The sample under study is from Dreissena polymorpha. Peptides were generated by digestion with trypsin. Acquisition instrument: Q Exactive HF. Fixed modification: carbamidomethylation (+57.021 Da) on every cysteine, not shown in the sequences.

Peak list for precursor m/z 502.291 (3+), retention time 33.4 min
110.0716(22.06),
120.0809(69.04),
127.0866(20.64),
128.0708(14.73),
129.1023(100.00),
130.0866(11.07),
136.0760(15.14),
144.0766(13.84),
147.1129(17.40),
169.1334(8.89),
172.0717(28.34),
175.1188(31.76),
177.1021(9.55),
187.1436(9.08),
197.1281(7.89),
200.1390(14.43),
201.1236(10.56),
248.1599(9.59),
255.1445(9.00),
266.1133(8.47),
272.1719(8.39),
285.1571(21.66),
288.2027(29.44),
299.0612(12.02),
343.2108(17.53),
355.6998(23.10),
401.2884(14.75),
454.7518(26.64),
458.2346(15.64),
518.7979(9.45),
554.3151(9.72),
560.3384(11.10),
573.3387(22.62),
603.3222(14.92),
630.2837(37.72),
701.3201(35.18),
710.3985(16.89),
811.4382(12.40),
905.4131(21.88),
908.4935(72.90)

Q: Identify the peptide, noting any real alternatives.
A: NGLLAKPTHGDIIR - firm

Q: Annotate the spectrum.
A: y1 175.1188, y2 288.2027, y3 401.2884, y5 573.3387, y6 710.3985, y6^2 355.6998, y7 811.4382, y8 908.4935, y8^2 454.7518, y9^2 518.7979, y10^2 554.3151, b2 172.0717, b3 285.1571, a2 144.0766, int AK 200.1390, imm H 110.0716
Apparently also in the isolation window: VGFAGDDAPR, 2+, precursor 502.74. Ions: y2 272.1719, y3 343.2108, y4 458.2346, y6 630.2837, y7 701.3201, y9 905.4131